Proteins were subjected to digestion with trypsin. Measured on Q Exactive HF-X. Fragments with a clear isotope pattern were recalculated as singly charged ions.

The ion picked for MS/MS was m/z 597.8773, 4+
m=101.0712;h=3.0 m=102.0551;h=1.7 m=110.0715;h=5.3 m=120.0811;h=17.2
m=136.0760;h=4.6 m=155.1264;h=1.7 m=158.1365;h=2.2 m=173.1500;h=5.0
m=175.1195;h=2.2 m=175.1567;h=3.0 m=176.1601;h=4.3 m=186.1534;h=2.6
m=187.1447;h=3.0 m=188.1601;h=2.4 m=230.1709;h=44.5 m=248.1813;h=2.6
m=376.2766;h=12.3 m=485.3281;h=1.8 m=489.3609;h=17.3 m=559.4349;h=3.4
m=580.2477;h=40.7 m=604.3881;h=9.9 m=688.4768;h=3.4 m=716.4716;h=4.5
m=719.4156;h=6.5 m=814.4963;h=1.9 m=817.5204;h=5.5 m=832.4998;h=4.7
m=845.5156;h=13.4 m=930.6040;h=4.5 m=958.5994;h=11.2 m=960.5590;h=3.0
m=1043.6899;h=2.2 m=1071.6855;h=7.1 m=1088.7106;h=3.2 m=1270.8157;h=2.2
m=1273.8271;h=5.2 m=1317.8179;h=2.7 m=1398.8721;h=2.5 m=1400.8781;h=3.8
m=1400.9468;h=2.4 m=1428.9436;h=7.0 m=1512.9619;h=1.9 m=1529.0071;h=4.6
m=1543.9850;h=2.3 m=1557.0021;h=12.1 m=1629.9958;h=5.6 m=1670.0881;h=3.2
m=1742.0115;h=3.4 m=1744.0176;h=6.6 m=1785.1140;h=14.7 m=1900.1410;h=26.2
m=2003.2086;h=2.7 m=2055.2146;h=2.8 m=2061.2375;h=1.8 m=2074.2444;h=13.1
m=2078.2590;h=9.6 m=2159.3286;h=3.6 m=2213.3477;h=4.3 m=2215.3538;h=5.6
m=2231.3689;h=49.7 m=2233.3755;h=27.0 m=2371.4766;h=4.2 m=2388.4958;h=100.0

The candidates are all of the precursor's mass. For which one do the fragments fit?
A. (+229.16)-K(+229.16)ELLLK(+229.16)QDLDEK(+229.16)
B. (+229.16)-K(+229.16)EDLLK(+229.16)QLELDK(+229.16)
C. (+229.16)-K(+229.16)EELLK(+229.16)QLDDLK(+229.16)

C: (+229.16)-K(+229.16)EELLK(+229.16)QLDDLK(+229.16).

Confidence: 99%
Ions assigned:
Q immonium	101.07
E immonium	102.06
tag ion	230.17
y1	376.28
y2	489.36
a1	559.43
y3	604.39
a2	688.48
b2	716.47
y4	719.42
y5-18	814.50
a3	817.52
y5	832.50
b3	845.52
a4	930.60
b4	958.60
y6	960.56
a5	1043.69
b5	1071.69
y7	1317.82
a6	1400.95
b6	1428.94
a7	1529.01
y9	1543.99
b7	1557.00
b8	1670.09
b9	1785.11
b10	1900.14
p	2388.50